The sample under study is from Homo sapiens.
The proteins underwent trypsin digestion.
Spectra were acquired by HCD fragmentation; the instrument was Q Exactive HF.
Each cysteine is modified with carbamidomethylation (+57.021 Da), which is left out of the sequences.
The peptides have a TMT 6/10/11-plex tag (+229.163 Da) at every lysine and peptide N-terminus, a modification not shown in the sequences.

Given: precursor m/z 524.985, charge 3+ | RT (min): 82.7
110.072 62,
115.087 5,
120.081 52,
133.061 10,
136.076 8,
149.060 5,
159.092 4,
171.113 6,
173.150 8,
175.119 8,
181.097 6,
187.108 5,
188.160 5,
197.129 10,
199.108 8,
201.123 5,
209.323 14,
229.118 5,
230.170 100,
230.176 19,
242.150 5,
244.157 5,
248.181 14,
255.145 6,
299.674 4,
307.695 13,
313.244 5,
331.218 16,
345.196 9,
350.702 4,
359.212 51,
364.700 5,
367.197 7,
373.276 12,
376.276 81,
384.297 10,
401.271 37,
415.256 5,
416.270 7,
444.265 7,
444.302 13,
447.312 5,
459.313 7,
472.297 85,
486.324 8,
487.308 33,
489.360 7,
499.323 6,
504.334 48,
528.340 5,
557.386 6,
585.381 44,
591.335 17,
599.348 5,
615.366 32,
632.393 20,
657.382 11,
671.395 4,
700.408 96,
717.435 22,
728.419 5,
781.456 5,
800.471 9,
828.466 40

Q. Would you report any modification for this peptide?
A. The answer is no.

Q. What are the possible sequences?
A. ELLDQLQQK
Confidence in the match: almost certain, 99%

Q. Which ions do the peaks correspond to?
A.
whole tag	230.170
b4	700.408
b2	472.297
y1	376.276
b1	359.212
y2	504.334
b3	585.381
b5	828.466
y2-NH3	487.308
y3-NH3	615.366
y3	632.393
a1	331.218
a2	444.302
a5	800.471
y2-H2O	486.324
a3	557.386
internal QL	242.150
y2-NH3^2	244.157
internal LD-CO	201.123
internal LD	229.118